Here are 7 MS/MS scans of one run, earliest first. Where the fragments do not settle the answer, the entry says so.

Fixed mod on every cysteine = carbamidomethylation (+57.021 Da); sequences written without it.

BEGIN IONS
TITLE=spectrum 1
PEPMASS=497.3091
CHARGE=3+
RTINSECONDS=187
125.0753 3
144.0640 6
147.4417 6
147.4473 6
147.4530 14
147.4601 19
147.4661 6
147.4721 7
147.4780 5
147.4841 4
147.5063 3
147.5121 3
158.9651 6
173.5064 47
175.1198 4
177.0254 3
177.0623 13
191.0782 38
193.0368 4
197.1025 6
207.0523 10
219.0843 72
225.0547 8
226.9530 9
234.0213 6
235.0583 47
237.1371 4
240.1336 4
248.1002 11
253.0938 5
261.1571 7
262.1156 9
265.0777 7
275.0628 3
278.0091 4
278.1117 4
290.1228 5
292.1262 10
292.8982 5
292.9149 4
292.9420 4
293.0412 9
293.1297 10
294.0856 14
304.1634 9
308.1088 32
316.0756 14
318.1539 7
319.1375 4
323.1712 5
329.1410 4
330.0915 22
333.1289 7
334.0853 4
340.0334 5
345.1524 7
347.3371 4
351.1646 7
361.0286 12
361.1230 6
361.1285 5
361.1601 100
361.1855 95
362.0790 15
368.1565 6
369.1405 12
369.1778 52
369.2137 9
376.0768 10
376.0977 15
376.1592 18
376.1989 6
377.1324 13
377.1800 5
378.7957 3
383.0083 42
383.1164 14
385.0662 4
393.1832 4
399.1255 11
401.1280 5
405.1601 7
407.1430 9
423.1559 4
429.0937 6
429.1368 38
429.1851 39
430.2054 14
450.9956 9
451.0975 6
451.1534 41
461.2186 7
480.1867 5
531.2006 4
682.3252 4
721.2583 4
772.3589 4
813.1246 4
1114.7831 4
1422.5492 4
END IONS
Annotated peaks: no ion series assigned
Rank 1: unidentified
Neutral mass: 1488.905 Da

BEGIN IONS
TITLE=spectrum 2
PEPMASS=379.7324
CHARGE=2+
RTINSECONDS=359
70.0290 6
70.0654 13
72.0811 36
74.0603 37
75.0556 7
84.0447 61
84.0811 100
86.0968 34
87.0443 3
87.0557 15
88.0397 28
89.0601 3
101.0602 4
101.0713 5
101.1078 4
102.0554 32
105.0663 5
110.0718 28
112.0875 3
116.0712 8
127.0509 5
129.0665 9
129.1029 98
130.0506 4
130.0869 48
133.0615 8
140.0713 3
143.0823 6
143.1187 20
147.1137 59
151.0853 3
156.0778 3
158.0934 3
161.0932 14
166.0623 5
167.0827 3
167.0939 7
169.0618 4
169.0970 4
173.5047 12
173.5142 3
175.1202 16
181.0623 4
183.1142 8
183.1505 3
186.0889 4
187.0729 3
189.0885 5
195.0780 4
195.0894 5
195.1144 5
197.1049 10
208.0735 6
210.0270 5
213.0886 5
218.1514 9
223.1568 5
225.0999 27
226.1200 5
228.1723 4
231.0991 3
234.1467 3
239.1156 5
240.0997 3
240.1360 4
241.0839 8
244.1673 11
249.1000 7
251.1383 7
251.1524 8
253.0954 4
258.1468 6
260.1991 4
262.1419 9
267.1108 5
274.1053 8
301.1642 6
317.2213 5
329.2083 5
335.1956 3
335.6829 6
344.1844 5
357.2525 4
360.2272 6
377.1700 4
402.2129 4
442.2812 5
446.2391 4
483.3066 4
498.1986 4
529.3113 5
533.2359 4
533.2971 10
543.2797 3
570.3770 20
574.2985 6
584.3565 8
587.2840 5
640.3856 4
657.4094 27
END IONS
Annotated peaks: 147.11 -> y1 +K, 260.20 -> y2 +I, 357.25 -> y3 +P, 570.38 -> y5 +GR, 657.41 -> y6 +S, 329.21 -> y6^2, 189.09 -> b2 +TS, 402.21 -> b4 +GR, 129.10 -> y1-H2O, 130.09 -> y1-NH3, 640.39 -> y6-NH3, 74.06 -> a1, 161.09 -> a2, 301.16 -> int. SGR, 70.07 -> immonium P, 84.08 -> immonium K-NH3, 86.10 -> immonium L/I, 101.11 -> immonium K, 112.09 -> immonium R-NH3
Rank 1: TSGRPIK
Confidence in the match: very strong, 98%
Alternative assignments: nothing close
Mods: none; Chemical formula: C32H59N11O10; Matched intensity: 43%; Cleavages seen: 5 of 6; Neutral mass: 757.450 Da; Order taken from the database: G3-R4

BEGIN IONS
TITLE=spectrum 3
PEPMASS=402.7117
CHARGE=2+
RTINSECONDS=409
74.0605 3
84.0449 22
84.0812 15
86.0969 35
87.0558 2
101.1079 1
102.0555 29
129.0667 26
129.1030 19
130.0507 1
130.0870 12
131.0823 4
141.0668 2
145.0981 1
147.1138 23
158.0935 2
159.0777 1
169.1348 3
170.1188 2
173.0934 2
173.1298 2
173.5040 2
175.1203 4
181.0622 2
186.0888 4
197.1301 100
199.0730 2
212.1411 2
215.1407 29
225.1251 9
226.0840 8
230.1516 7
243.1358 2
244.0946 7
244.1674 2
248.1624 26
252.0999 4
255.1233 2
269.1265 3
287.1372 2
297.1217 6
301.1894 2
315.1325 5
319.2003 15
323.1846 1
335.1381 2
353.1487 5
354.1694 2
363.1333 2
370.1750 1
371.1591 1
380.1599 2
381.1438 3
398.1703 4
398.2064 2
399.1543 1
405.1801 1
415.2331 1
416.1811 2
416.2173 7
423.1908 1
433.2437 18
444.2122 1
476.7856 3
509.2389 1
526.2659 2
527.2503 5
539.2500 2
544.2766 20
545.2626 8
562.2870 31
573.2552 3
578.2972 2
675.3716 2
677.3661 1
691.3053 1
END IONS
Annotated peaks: 147.11 -> y1 +K, 248.16 -> y2 +T, 319.20 -> y3 +A, 433.24 -> y4 +N, 562.29 -> y5 +E, 675.37 -> y6 +I, 243.14 -> b2 +EI, 129.10 -> y1-H2O, 130.09 -> y1-NH3, 230.15 -> y2-H2O, 301.19 -> y3-H2O, 415.23 -> y4-H2O, 416.22 -> y4-NH3, 544.28 -> y5-H2O, 545.26 -> y5-NH3, 225.13 -> b2-H2O, 354.17 -> b3-H2O, 539.25 -> b5-H2O, 102.06 -> a1, 215.14 -> a2, 145.10 -> int. AT-CO, 158.09 -> int. NA-CO, 173.09 -> int. AT, 186.09 -> int. NA, 226.08 -> int. EN-H2O, 244.09 -> int. EN, 269.13 -> int. NAT-H2O, 287.14 -> int. NAT, 297.12 -> int. ENA-H2O, 315.13 -> int. ENA, 416.18 -> int. ENAT, 74.06 -> immonium T, 84.04 -> immonium E-H2O, 84.08 -> immonium K-NH3, 86.10 -> immonium L/I, 87.06 -> immonium N, 101.11 -> immonium K
Rank 1: EIENATK
Confidence in the match: very strong, 99%
Alternative assignments: nothing close
Mods: none; Chemical formula: C33H57N9O14; Matched intensity: 65%; Cleavages seen: 6 of 6; Neutral mass: 803.409 Da; Order taken from the database: none

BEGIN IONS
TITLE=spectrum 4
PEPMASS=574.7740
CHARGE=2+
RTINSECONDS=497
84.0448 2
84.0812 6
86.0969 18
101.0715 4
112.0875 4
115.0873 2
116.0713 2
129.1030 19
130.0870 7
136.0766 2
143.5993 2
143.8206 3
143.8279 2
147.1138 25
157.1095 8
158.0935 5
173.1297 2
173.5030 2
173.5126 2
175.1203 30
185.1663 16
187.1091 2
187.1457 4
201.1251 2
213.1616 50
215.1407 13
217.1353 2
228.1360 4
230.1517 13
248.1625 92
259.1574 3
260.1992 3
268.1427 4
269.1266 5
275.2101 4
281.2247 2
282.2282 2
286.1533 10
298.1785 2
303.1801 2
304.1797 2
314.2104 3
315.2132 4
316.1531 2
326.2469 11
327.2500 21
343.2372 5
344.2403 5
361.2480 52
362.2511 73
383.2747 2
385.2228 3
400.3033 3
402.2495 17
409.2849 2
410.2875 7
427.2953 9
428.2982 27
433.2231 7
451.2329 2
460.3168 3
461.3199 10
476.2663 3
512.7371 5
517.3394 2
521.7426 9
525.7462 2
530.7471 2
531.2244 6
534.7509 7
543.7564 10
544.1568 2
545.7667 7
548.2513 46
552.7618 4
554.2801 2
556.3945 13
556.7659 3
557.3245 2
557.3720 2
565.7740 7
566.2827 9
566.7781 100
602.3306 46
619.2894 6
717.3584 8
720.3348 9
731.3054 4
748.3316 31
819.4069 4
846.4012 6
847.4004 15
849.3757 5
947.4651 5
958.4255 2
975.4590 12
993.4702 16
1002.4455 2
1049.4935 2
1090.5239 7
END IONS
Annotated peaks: no ion series assigned
Rank 1: unassigned
Neutral mass: 1147.533 Da

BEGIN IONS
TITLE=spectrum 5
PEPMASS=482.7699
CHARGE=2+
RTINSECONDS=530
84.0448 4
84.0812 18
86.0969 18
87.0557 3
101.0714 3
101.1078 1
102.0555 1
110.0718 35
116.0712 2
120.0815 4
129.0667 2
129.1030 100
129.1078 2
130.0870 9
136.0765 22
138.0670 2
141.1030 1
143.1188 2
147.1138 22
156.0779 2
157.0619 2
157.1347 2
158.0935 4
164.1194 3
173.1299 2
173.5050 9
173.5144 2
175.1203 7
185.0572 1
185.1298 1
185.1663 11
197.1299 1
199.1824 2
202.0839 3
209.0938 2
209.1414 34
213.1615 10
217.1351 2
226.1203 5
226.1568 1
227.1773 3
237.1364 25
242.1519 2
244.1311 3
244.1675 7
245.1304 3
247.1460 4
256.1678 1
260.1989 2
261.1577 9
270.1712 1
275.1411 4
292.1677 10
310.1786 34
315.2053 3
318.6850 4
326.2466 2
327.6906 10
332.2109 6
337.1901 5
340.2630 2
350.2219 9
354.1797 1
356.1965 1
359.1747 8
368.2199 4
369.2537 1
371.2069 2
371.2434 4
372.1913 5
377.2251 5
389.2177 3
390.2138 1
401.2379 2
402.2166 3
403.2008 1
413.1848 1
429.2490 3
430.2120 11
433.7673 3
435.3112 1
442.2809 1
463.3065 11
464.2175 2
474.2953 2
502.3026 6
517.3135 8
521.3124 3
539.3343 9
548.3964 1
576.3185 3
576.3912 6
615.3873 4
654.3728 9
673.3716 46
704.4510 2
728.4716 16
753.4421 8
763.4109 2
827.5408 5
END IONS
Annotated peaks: 147.11 -> y1 +K, 244.17 -> y2 +P, 315.21 -> y3 +A, 429.25 -> y4 +N, 576.32 -> y5 +F, 673.37 -> y6 +P, 337.19 -> y6^2, 401.24 -> y7^2 +K, 292.17 -> b2 +YK, 389.22 -> b3 +P, 129.10 -> y1-H2O, 130.09 -> y1-NH3, 226.16 -> y2-H2O, 275.14 -> b2-NH3, 371.21 -> b3-H2O, 372.19 -> b3-NH3, 359.17 -> int. PFN, 430.21 -> int. PFNA, 84.08 -> immonium K-NH3, 87.06 -> immonium N, 101.11 -> immonium K, 120.08 -> immonium F, 136.08 -> immonium Y
Rank 1: YKPFNAPK
Confidence in the match: very strong, 99%
Alternative assignments: nothing close
Mods: none; Chemical formula: C47H69N11O11; Matched intensity: 41%; Cleavages seen: 7 of 7; Neutral mass: 963.525 Da; Order taken from the database: none
Probable second peptide in the scan: HVIILQNK (2+, m/z 482.80): 237.14 -> b2, 261.16 -> y2, 350.22 -> b3, 463.31 -> b4, 502.30 -> y4, 576.39 -> b5, 615.39 -> y5, 704.45 -> b6, 728.47 -> y6, 827.54 -> y7

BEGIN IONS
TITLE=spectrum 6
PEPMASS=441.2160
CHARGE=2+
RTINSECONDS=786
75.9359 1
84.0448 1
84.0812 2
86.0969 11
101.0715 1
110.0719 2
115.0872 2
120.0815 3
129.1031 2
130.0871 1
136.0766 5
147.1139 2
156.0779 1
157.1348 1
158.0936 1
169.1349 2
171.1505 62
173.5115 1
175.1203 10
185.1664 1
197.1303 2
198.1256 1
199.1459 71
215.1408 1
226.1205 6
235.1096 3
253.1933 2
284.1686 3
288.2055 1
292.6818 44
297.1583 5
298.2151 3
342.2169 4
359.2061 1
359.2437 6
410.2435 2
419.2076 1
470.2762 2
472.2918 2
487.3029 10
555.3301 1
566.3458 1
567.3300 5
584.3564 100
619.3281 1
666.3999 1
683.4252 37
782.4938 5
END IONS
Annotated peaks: 175.12 -> y1 +R, 359.21 -> y3 +SP, 472.29 -> y4 +I, 619.33 -> y5 +M(ox), 158.09 -> y1-NH3, 235.11 -> a2, 86.10 -> immonium L/I, 120.08 -> immonium F
Rank 1: DFM(ox)ISPR
Confidence in the match: strong, 90%
Alternative assignments: nothing close
Mods: oxidation on M3; Chemical formula: C38H60N10O12S; Matched intensity: 7%; Cleavages seen: 4 of 6; Neutral mass: 880.417 Da; Order taken from the database: D1-F2, S5-P6

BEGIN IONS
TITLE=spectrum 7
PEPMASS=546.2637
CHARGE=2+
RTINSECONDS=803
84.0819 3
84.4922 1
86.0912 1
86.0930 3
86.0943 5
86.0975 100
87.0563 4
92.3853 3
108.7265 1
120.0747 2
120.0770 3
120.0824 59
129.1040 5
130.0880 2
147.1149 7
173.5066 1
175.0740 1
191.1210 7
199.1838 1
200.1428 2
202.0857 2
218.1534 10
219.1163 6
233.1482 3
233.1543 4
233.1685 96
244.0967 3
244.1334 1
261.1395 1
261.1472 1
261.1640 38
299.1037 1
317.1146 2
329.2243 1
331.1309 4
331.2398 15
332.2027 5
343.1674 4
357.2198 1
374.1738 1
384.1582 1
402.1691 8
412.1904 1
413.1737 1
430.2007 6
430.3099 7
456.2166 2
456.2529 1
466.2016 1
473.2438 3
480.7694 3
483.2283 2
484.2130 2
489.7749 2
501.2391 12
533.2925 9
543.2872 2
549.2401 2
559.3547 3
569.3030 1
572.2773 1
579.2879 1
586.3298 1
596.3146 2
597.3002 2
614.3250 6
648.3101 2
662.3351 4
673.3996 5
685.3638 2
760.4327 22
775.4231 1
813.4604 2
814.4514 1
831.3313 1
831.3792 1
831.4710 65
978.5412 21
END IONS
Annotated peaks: 533.29 -> y4, 662.34 -> y5 +E, 775.42 -> y6 +L, 317.11 -> b3 +DSN, 430.20 -> b4 +L, 299.10 -> b3-H2O, 412.19 -> b4-H2O, 413.17 -> b4-NH3, 175.07 -> a2, 86.10 -> immonium L/I, 87.06 -> immonium N, 120.08 -> immonium F
Rank 1: DSNLEPNFR
Confidence in the match: strong, 90%
Alternative assignments: nothing close
Mods: none; Chemical formula: C46H70N14O17; Matched intensity: 31%; Cleavages seen: 3 of 8; Neutral mass: 1090.513 Da; Order taken from the database: D1-N3, P6-R9

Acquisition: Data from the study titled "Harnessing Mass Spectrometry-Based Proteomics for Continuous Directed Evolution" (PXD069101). The biological source of the sample is Saccharomyces cerevisiae. Recorded for this sample: method: nano C18 LC, Orbitrap Fusion DDA, label-free. Enzyme: trypsin. Fragmentation type: HCD.